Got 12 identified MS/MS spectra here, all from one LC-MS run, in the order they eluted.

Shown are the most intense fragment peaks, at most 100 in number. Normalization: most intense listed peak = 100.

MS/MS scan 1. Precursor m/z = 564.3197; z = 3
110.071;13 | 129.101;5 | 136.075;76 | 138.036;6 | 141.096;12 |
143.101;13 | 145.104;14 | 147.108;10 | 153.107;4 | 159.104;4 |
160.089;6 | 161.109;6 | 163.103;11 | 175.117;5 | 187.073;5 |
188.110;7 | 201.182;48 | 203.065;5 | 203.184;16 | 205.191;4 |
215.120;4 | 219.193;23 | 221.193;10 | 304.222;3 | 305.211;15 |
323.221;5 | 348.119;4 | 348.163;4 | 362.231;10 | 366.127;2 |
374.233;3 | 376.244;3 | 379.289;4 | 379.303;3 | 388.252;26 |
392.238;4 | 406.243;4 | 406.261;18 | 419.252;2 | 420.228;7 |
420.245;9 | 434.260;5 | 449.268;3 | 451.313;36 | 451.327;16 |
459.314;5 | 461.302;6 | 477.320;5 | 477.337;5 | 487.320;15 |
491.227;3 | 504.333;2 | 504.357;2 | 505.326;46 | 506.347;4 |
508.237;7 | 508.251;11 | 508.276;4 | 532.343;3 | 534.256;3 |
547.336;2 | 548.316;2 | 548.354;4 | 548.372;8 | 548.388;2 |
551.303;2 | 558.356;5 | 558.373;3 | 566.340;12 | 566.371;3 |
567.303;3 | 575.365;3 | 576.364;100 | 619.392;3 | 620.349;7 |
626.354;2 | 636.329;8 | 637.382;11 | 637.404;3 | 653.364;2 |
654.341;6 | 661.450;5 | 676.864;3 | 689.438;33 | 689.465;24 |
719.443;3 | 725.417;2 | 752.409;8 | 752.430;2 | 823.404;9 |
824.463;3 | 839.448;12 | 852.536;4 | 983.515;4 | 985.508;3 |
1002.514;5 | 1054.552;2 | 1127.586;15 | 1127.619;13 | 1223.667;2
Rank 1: [+304.2054]-TVAIYSDADK[+304.2054] - very high, 99%
Calculated monoisotopic mass: 1689.9399 Da | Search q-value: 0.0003 | Residues whose order the peaks leave open: none
Assignments:
  451.313 y1
  566.340 y2
  637.382 y3
  752.409 y4
  839.448 y5
  420.228 y5^2+
  1002.514 y6
  406.261 b1
  505.326 b2
  576.364 b3
  689.438 b4
  1054.552 b7
  620.349 y3-NH3
  487.320 b2-H2O
  558.356 b3-H2O
  477.337 a2
  548.372 a3
  661.450 a4
  203.065 int(SD)
  348.119 int(YSD-H2O)
  366.127 int(YSD)
  136.075 imm. Y
  305.211 tag ion

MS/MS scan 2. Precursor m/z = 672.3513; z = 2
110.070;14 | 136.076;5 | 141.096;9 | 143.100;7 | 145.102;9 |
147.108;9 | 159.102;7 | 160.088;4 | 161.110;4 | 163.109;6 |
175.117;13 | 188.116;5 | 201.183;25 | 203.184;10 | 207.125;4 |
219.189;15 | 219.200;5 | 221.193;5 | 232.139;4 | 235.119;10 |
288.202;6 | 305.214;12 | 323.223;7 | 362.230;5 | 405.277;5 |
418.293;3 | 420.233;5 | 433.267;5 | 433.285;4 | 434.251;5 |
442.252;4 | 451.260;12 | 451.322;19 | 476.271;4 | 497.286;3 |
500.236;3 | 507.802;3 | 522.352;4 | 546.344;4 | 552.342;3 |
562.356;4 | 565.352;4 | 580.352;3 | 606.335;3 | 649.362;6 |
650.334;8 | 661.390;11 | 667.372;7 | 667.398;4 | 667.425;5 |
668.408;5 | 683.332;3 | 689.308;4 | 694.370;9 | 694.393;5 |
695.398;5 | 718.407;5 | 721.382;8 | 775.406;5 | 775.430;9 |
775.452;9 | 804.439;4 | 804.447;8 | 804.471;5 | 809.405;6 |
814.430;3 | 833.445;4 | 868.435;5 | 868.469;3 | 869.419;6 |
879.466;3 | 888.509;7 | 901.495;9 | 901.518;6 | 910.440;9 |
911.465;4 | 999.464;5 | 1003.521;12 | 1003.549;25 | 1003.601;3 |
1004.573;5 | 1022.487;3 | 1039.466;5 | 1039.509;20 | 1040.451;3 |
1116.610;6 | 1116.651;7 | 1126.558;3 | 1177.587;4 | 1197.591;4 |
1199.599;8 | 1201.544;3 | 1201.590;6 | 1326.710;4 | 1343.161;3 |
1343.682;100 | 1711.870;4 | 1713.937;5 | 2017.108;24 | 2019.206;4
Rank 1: [+304.2054]-ETDAFMVAR - high, 90%
Calculated monoisotopic mass: 1342.6858 Da | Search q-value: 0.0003 | Residues whose order the peaks leave open: A4-F5, V7-A8
Assignments:
  175.117 y1
  476.271 y4
  694.370 y6
  809.405 y7
  910.440 y8
  434.251 b1
  650.334 b3
  868.435 b5
  999.464 b6
  305.214 tag ion
Probable second peptide in the scan: [+304.2054]-GALDGGLDIPHSEK[+304.2054], charge 3, m/z 673.04; its peaks: b5 718.407, b6 775.430, y4 804.447, b7 888.509

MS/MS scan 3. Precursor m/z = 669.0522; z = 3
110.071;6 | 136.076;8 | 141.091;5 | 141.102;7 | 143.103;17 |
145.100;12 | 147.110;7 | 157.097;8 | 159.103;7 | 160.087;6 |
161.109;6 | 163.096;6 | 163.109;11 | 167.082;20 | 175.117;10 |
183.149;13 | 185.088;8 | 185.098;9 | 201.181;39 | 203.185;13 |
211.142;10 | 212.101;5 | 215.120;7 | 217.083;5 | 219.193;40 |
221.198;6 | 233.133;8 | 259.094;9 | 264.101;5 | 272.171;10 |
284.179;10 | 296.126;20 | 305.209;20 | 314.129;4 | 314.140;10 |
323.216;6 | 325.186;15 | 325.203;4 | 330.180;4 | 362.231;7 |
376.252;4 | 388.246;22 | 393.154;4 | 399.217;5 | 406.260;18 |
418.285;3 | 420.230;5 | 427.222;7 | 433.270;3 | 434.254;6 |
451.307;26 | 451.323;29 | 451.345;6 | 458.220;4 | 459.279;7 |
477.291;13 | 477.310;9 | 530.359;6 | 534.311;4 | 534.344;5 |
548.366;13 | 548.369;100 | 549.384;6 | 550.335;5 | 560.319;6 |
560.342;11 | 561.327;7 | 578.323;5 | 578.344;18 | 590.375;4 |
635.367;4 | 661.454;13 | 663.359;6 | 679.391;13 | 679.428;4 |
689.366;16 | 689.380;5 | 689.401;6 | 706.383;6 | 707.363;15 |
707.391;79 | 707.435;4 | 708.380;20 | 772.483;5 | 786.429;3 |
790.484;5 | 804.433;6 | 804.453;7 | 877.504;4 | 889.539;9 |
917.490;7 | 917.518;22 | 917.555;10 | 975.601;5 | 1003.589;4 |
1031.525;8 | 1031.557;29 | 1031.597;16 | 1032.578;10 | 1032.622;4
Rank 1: [+304.2054]-TATEPLNPSELPK[+304.2054] - very high, 99%
Calculated monoisotopic mass: 2004.1353 Da | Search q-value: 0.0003 | Residues whose order the peaks leave open: P8-S9
Assignments:
  451.323 y1
  548.369 y2
  661.454 y3
  790.484 y4
  406.260 b1
  477.291 b2
  578.344 b3
  707.391 b4
  804.433 b5
  917.518 b6
  1031.557 b7
  530.359 y2-H2O
  772.483 y4-H2O
  459.279 b2-H2O
  560.342 b3-H2O
  689.380 b4-H2O
  786.429 b5-H2O
  679.391 a4
  325.186 int(PLN)
  305.209 tag ion

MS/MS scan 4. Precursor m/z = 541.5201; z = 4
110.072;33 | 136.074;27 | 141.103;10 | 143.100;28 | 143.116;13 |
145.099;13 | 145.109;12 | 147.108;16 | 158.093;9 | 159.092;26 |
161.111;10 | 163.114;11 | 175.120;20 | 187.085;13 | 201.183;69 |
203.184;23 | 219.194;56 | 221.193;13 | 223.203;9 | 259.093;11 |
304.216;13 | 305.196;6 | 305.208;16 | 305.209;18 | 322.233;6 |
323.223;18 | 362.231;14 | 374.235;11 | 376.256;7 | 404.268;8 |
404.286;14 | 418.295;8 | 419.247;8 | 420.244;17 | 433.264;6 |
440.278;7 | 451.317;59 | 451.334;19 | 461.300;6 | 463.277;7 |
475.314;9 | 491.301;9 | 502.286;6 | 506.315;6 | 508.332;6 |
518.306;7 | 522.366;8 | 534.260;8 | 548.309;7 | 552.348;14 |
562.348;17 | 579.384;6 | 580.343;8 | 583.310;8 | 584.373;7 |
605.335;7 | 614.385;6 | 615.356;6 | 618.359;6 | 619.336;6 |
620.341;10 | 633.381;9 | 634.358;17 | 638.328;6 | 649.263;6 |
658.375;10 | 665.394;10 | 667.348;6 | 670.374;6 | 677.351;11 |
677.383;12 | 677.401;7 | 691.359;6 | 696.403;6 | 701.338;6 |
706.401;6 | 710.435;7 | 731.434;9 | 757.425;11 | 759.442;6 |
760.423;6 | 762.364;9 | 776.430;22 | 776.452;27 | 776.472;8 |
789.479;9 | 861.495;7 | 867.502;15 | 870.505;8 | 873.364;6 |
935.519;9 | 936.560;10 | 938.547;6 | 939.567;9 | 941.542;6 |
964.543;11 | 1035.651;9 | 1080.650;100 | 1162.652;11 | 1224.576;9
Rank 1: [+304.2054]-GLHFHENFDIDEETR - high, 90%
Calculated monoisotopic mass: 2162.0336 Da | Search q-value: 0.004 | Residues whose order the peaks leave open: H3-F4, H5-D9, I10-D11, E12-T14
Assignments:
  175.120 y1
  534.260 y4
  762.364 y6
  362.231 b1
  475.314 b2
  759.442 b4
  701.338 b9^2+
  158.093 y1-NH3
  584.373 a3
  110.072 imm. H
  305.209 tag ion

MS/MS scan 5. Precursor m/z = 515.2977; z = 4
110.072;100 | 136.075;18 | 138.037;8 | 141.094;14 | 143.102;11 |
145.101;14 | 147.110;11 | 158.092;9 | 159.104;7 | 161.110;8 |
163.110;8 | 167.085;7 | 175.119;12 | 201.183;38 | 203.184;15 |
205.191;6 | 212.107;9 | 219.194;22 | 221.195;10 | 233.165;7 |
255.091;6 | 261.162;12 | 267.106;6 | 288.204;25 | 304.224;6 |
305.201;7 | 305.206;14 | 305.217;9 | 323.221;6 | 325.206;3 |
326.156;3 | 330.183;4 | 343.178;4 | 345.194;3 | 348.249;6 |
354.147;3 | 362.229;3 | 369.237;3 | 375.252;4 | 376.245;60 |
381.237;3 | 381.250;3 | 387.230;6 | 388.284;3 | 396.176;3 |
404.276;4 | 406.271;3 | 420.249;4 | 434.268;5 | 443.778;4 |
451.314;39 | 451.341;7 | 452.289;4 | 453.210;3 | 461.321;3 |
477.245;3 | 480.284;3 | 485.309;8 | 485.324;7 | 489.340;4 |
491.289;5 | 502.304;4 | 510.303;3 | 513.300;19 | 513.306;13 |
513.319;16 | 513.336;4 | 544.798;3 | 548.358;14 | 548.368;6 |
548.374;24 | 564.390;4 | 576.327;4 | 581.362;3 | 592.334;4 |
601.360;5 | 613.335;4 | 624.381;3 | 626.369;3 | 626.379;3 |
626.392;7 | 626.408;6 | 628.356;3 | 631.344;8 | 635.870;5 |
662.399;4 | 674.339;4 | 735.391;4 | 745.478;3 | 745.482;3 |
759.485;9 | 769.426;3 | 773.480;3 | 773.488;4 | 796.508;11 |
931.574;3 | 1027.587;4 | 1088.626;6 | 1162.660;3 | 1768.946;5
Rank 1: [+304.2054]-AHIFLFEHPNPK[+304.2054] - very high, 99%
Calculated monoisotopic mass: 2057.1672 Da | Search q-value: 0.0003 | Residues whose order the peaks leave open: F6-E7, H8-P9
Assignments:
  451.314 y1
  548.368 y2
  662.399 y3
  376.245 b1
  513.306 b2
  626.392 b3
  387.230 b4^2+
  443.778 b5^2+
  1162.660 b7
  348.249 a1
  485.309 a2
  110.072 imm. H

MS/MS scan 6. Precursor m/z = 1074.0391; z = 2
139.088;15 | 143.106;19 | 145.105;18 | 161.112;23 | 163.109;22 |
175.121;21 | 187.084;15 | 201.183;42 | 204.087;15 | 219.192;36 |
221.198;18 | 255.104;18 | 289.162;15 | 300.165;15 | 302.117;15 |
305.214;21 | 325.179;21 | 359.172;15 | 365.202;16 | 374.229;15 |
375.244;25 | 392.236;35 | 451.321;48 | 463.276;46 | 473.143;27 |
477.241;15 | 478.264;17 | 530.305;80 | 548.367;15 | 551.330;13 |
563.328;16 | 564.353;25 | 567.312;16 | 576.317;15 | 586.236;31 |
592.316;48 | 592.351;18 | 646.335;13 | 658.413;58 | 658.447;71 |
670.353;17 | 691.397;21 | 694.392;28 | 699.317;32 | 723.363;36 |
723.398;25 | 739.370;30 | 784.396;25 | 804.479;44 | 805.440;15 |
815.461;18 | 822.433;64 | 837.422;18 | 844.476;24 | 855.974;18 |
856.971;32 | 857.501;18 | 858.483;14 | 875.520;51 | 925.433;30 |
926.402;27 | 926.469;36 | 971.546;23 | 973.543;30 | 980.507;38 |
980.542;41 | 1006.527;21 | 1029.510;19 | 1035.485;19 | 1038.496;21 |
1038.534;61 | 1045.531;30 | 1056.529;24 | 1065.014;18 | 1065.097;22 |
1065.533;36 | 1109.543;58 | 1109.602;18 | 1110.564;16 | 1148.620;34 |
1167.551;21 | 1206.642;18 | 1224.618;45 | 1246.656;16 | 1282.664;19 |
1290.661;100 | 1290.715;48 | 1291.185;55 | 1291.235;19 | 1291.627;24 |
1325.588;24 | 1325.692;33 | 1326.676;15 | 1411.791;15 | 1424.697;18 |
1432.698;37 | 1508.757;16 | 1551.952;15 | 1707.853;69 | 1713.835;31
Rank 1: [+304.2054]-SAEMVTDEGAIYVTSNR - very high, 99%
Calculated monoisotopic mass: 2146.0519 Da | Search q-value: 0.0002 | Residues whose order the peaks leave open: S1-A2, T6-D7, G9-I11, T14-S15
Assignments:
  175.121 y1
  289.162 y2
  477.241 y4
  576.317 y5
  739.370 y6
  980.507 y9
  1109.543 y10
  1424.697 y13
  463.276 b2
  592.316 b3
  723.363 b4
  822.433 b5
  1038.496 b7
  1167.551 b8
  359.172 y3-NH3
  1065.014 parent-H2O^2+
  1065.533 parent-NH3^2+
  305.214 tag ion

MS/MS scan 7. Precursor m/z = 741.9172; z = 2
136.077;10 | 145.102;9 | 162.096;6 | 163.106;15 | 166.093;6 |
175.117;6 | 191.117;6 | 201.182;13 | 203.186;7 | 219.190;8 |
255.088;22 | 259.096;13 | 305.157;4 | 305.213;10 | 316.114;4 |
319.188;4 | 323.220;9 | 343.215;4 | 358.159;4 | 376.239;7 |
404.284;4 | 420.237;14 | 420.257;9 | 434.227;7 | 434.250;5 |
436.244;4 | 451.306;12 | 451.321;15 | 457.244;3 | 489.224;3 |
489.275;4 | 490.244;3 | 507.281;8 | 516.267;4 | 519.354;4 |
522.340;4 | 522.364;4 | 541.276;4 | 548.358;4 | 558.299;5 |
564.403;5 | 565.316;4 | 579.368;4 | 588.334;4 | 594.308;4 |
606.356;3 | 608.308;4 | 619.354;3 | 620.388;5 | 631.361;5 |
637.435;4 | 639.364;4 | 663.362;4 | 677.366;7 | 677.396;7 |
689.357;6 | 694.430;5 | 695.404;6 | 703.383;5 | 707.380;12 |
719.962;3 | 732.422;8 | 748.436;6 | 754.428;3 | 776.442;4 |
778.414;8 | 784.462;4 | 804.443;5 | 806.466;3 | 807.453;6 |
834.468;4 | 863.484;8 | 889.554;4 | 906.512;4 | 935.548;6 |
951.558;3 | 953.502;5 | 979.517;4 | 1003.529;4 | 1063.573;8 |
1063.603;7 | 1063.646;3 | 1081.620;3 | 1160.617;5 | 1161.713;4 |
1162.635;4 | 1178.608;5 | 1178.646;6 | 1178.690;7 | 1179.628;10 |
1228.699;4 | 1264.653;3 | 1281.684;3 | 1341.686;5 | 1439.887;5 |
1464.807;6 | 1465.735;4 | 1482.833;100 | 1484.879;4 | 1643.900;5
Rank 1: [+304.2054]-DSLGVIANSFR - high, 90%
Calculated monoisotopic mass: 1481.8145 Da | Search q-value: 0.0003 | Residues whose order the peaks leave open: A7-F10
Assignments:
  175.117 y1
  594.308 y5
  707.380 y6
  806.466 y7
  863.484 y8
  1063.603 y10
  420.237 b1
  507.281 b2
  677.366 b4
  776.442 b5
  305.157 y2-NH3
  1482.833 parent
  305.213 tag ion

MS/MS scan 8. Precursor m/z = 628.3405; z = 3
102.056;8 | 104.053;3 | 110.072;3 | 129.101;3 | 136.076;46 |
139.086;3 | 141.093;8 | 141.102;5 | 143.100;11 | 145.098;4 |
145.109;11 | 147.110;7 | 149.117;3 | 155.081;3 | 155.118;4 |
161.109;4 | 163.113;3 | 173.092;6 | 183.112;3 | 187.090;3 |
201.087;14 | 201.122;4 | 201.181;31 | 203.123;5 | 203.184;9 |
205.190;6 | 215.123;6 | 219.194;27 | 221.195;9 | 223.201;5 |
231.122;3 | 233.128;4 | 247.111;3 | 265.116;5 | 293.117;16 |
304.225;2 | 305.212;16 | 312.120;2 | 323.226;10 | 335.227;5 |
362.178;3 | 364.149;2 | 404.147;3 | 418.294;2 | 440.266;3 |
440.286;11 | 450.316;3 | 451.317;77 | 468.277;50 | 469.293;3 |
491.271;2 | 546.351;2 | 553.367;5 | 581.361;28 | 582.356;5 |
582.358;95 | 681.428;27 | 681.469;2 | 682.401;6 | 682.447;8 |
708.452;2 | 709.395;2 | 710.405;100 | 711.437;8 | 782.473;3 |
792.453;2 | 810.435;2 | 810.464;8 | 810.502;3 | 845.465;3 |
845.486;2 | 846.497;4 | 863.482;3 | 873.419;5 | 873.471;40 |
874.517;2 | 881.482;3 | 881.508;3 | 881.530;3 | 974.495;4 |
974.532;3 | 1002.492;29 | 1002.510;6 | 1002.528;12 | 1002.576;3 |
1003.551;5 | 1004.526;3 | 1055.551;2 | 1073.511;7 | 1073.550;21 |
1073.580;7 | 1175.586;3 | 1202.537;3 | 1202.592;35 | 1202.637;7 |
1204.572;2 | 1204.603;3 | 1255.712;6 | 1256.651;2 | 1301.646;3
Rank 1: [+304.2054]-YLEYEAEVMK[+304.2054] - very high, 99%
Calculated monoisotopic mass: 1882.0008 Da | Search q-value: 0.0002 | Residues whose order the peaks leave open: none
Assignments:
  451.317 y1
  582.358 y2
  681.428 y3
  810.464 y4
  881.508 y5
  468.277 b1
  581.361 b2
  710.405 b3
  873.471 b4
  1002.510 b5
  1073.550 b6
  1202.592 b7
  1301.646 b8
  792.453 y4-H2O
  440.286 a1
  553.367 a2
  682.401 a3
  173.092 int(EA-CO)
  201.087 int(EA)
  364.149 int(YEA)
  102.056 imm. E
  104.053 imm. M
  136.076 imm. Y
  305.212 tag ion

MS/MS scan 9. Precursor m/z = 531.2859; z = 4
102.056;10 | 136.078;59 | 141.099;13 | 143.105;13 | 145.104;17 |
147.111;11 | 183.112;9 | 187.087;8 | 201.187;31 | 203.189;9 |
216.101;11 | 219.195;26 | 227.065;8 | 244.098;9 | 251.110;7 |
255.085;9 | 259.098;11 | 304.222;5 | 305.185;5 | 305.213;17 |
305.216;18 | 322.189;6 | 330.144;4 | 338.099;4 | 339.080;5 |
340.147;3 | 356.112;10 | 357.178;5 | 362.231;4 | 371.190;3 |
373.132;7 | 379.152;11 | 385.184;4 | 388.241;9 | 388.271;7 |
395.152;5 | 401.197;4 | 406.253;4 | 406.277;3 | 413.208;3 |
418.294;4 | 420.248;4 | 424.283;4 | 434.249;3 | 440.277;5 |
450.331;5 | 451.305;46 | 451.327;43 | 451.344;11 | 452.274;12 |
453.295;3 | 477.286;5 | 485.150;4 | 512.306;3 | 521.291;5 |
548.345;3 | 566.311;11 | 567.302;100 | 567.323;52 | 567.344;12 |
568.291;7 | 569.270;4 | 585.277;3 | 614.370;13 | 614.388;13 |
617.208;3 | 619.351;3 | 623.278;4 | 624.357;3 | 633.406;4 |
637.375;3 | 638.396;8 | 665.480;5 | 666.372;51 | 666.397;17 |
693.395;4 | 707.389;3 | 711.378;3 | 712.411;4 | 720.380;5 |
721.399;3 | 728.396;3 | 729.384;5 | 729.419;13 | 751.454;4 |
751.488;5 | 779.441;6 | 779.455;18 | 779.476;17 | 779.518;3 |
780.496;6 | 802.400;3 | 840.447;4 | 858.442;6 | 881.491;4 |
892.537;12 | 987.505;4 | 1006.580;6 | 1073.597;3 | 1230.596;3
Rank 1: [+304.2054]-FDVLINEEEDYK[+304.2054] - very high, 99%
Calculated monoisotopic mass: 2121.1091 Da | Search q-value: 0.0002 | Residues whose order the peaks leave open: none
Assignments:
  451.327 y1
  614.388 y2
  729.419 y3
  858.442 y4
  987.505 y5
  1230.596 y7
  452.274 b1
  567.302 b2
  666.372 b3
  779.455 b4
  892.537 b5
  1006.580 b6
  840.447 y4-H2O
  424.283 a1
  373.132 int(NEE)
  102.056 imm. E
  136.078 imm. Y
  305.213 tag ion

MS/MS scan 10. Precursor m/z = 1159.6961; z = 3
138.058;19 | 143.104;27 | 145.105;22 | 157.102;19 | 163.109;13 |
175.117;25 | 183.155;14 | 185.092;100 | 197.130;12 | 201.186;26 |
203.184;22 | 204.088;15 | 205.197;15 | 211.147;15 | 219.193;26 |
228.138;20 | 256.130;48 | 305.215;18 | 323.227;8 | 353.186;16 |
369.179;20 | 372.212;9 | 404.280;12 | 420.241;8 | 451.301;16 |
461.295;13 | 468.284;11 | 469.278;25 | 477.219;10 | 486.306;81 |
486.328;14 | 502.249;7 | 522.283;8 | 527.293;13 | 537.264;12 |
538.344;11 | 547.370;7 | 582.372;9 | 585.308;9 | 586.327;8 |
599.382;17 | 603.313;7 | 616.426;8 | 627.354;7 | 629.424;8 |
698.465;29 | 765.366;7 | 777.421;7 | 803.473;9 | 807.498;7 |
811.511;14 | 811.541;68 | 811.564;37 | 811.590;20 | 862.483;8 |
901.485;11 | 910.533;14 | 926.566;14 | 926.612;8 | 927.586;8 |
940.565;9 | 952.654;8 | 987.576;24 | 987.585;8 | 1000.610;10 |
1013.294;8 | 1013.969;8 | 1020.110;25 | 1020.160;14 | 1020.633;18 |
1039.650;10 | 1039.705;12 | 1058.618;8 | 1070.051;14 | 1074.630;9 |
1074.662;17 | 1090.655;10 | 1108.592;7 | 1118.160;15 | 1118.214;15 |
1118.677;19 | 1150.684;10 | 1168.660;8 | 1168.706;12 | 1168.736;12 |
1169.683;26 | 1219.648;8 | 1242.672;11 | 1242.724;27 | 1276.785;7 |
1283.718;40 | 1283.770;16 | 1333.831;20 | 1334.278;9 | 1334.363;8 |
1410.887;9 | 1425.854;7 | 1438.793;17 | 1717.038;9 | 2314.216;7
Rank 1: [+42.0106]-AAAPSPSSVK[+304.2054]PVPLLK[+304.2054]DELDIVIPTIR - very high, 99%
Calculated monoisotopic mass: 3476.0479 Da | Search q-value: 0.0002 | Residues whose order the peaks leave open: A1-A2, S5-P6, S7-V12, P13-K16, P24-I26
Assignments:
  175.117 y1
  486.306 y4
  599.382 y5
  698.465 y6
  811.541 y7
  926.566 y8
  1039.650 y9
  1168.706 y10
  1283.718 y11
  1020.110 y15^2+
  185.092 b2
  256.130 b3
  353.186 b4
  537.264 b6
  1438.793 b12
  468.284 y4-H2O
  469.278 y4-NH3
  582.372 y5-NH3
  1150.684 y10-H2O
  228.138 a3
  369.179 int(PSPS)
  629.424 int(VK[+304.2054]P)
  952.654 int(PVPLLK[+304.2054])
  305.215 tag ion

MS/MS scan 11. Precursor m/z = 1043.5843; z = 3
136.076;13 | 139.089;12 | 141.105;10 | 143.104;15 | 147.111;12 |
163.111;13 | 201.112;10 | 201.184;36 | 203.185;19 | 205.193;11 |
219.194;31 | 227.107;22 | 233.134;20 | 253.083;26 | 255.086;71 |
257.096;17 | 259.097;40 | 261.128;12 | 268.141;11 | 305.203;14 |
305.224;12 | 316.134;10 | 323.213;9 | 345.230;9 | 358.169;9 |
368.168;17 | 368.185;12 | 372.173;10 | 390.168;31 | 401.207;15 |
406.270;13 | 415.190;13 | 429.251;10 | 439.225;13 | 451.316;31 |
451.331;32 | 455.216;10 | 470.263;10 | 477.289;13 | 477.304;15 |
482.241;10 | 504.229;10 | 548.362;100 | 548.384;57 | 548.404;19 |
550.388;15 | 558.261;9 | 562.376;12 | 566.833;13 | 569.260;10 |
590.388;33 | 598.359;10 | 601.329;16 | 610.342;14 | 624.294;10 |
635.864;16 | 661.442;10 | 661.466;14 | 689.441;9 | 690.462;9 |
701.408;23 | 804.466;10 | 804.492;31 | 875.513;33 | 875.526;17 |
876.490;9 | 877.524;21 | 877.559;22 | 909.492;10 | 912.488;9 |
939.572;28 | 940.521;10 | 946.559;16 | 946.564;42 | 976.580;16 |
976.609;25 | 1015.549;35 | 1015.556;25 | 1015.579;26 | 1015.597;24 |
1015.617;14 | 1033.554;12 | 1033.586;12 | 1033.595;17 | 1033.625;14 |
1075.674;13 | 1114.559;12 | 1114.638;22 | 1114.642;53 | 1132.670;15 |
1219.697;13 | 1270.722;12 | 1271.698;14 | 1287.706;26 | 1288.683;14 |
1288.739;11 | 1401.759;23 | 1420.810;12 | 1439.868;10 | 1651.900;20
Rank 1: [+304.2054]-TALVDAASVSSLMTTTEAVVSELPK[+304.2054] - very high, 99%
Calculated monoisotopic mass: 3127.7148 Da | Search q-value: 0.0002 | Residues whose order the peaks leave open: S11-T14, T15-A18, S21-E22
Assignments:
  451.316 y1
  548.362 y2
  661.466 y3
  877.524 y5
  976.609 y6
  1075.674 y7
  406.270 b1
  477.304 b2
  590.388 b3
  689.441 b4
  804.466 b5
  875.513 b6
  946.559 b7
  1033.586 b8
  1132.670 b9
  1219.697 b10
  1651.900 b14
  1015.579 b8-H2O
  1114.642 b9-H2O
  1288.683 b11-H2O
  562.376 a3
  401.207 int(TEAV)

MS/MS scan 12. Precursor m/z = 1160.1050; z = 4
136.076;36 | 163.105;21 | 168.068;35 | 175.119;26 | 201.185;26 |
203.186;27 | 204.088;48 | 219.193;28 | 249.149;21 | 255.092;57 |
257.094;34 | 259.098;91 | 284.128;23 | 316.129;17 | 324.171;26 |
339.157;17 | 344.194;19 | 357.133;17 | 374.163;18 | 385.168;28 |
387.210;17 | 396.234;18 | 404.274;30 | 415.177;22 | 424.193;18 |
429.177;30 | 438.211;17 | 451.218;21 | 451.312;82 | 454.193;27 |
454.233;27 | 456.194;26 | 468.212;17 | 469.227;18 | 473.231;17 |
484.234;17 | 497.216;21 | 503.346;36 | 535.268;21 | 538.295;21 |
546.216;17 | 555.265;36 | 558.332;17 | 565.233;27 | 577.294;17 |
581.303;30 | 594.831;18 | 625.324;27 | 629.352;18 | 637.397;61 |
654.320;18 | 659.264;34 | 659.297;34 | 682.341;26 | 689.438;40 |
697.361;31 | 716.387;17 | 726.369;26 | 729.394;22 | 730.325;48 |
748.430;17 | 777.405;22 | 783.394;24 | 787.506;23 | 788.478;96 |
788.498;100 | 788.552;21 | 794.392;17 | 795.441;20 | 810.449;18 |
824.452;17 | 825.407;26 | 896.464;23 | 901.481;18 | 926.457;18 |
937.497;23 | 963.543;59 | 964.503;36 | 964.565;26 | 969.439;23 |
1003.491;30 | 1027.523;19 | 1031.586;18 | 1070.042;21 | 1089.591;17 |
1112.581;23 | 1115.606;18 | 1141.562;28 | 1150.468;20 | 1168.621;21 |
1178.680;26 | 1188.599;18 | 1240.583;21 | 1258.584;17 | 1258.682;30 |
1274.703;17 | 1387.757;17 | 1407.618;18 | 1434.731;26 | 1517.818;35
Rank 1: [+304.2054]-VVWVPPEYGDAVASVSADGVVSLWEEVAQDSQPTQWK[+304.2054] - high, 90%
Calculated monoisotopic mass: 4636.3587 Da | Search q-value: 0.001 | Residues whose order the peaks leave open: P5-Y8, G9-A11, V12-Q32, P33-Q35
Assignments:
  451.312 y1
  637.397 y2
  963.543 y5
  404.274 b1
  503.346 b2
  689.438 b3
  788.498 b4
  1274.703 b8
  1517.818 b11
  748.430 y3-NH3
  581.303 y7-NH3^2+
  136.076 imm. Y

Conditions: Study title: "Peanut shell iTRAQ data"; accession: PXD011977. The sample was sourced from Arachis hypogaea. The sample: run type: fraction series; material: shell; extract: high-pH reversed-phase peptide fraction; itraq channels: mixed treatment conditions. The digest was prepared with trypsin. Spectra were acquired on TripleTOF 5600.